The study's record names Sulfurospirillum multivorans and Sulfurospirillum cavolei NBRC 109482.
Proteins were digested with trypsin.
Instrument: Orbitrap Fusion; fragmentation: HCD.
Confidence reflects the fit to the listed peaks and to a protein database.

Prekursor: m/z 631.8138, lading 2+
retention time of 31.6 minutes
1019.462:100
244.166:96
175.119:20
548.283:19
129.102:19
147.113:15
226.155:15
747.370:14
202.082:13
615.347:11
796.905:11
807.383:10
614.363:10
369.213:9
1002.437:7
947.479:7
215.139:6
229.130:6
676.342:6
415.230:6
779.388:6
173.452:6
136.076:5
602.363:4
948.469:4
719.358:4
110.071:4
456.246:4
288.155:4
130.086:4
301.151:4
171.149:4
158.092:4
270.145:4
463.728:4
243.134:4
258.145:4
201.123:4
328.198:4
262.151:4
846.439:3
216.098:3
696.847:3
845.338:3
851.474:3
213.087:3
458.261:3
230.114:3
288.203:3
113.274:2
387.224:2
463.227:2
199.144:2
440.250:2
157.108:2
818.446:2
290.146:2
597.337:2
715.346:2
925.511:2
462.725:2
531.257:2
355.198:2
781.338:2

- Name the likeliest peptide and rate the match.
  RLYDQMPDPK - secure, 99%

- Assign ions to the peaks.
  147.11: y(1), 244.17: y(2), 456.25: y(4), 715.35: y(6), 548.28: b(4), 676.34: b(5), 807.38: b(6), 1019.46: b(8), 129.10: y(1)-18, 130.09: y(1)-17, 226.16: y(2)-18, 531.26: b(4)-17, 1002.44: b(8)-17, 779.39: a(6), 213.09: PD internal, 136.08: imm. Y

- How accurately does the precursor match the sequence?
  Compared with the calculated m/z (631.8135), the error amounts to +0.4 ppm.

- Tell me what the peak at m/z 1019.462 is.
  The peak at m/z 1019.462 is assigned to b(8), which represents the first 8 residues (RLYDQMPD), charge 1+.

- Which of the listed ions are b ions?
  b4, b5, b6 and b8.